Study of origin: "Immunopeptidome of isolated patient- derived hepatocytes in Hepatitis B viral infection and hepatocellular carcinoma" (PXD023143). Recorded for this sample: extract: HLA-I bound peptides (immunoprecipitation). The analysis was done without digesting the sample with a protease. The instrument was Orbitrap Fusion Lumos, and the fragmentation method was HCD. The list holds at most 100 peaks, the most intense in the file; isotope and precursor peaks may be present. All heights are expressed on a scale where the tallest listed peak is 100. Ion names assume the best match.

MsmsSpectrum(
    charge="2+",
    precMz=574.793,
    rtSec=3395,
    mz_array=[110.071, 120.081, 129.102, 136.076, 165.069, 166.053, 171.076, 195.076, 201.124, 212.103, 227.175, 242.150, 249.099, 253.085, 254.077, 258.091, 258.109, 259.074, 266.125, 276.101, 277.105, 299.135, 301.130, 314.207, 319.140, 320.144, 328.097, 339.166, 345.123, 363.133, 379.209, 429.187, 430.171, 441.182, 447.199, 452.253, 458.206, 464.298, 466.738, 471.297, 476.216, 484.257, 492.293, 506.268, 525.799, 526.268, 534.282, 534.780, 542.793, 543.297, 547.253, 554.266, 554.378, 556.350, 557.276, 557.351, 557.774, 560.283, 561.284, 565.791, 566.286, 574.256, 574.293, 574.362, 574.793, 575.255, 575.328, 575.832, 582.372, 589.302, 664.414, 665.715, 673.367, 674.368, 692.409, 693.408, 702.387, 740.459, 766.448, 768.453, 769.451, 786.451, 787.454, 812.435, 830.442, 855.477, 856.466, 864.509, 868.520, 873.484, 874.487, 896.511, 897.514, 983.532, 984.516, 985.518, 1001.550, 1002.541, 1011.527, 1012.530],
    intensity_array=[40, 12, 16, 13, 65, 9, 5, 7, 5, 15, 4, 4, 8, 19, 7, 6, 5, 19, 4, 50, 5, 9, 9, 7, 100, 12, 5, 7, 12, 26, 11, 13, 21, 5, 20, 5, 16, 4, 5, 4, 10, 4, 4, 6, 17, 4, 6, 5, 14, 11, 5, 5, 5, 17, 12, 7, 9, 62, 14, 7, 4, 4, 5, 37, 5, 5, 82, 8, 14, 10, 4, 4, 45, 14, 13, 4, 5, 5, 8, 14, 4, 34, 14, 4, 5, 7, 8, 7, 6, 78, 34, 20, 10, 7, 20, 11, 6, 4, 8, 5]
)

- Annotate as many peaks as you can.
  319.140: y2
447.199: y3
560.283: y4
673.367: y5
786.451: y6
873.484: y7
1001.550: y8
276.101: b2
363.133: b3
476.216: b4
589.302: b5
702.387: b6
830.442: b7
484.257: b8 2+
301.130: y2-H2O
429.187: y3-H2O
430.171: y3-NH3
855.477: y7-H2O
983.532: y8-H2O
984.516: y8-NH3
212.103: b2-CH4SO
258.091: b2-H2O
259.074: b2-NH3
299.135: b3-CH4SO
345.123: b3-H2O
458.206: b4-H2O
766.448: b7-CH4SO
812.435: b7-H2O
542.793: parent-CH4SO 2+
565.791: parent-H2O 2+
574.793: parent 2+
201.124: int. SL
227.175: int. LI
242.150: int. LQ
266.125: int. QH
314.207: int. SLI
379.209: int. LQH
492.293: int. ILQH
110.071: immonium H
136.076: immonium Y
277.105: b2 iso1
320.144: y2 iso1
543.297: parent-CH4SO 2+ iso1
561.284: y4 iso1
674.368: y5 iso1
787.454: y6 iso1
874.487: y7 iso1
985.518: y8-NH3 iso1

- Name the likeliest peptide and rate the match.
  M[Oxidation]QSLILQHY
Estimated probability: 0.99
Other possibilities: none

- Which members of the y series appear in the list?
  y2, y3, y4, y5, y6, y7 and y8.

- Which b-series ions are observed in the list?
  b2, b3, b4, b5, b6, b7 and b8.